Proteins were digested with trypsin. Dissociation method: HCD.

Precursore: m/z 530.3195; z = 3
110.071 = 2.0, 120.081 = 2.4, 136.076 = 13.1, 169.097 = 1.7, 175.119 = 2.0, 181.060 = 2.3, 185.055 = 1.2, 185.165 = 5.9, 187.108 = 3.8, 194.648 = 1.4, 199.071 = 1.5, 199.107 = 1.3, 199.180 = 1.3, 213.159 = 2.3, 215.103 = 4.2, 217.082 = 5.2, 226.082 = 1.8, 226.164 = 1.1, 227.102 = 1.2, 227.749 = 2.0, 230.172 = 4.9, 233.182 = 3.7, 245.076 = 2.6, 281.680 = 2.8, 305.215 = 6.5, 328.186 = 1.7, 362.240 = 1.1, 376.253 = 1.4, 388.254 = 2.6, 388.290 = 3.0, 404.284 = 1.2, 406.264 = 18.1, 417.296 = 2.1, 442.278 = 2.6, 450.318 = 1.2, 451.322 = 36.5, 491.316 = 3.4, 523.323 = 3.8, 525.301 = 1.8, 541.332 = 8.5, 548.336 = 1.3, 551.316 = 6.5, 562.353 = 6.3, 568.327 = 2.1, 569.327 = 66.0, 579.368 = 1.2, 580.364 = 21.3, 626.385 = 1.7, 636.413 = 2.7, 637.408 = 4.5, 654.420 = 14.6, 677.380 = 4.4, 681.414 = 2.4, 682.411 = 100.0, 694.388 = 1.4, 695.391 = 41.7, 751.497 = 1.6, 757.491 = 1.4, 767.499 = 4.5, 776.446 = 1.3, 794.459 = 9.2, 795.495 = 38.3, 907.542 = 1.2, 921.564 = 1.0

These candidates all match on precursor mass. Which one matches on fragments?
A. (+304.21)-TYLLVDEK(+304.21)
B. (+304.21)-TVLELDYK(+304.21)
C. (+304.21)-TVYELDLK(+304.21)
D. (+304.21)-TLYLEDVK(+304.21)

The answer is (+304.21)-TYLLVDEK(+304.21), option A.

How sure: 99%
Marked peaks:
  136.076 imm. Y
  185.165 internal LV-CO
  187.108 internal VD-CO
  213.159 internal LV
  215.103 internal VD
  217.082 internal DE-CO
  226.164 y1++
  245.076 internal DE
  281.680 y2-H2O++
  305.215 cleaved tag
  328.186 internal LVD
  406.264 b1
  451.322 y1
  541.332 a2
  551.316 b2-H2O
  562.353 y2-H2O
  569.327 b2
  580.364 y2
  654.420 a3
  677.380 y3-H2O
  682.411 b3
  695.391 y3
  767.499 a4
  776.446 y4-H2O
  794.459 y4
  795.495 b4
  907.542 y5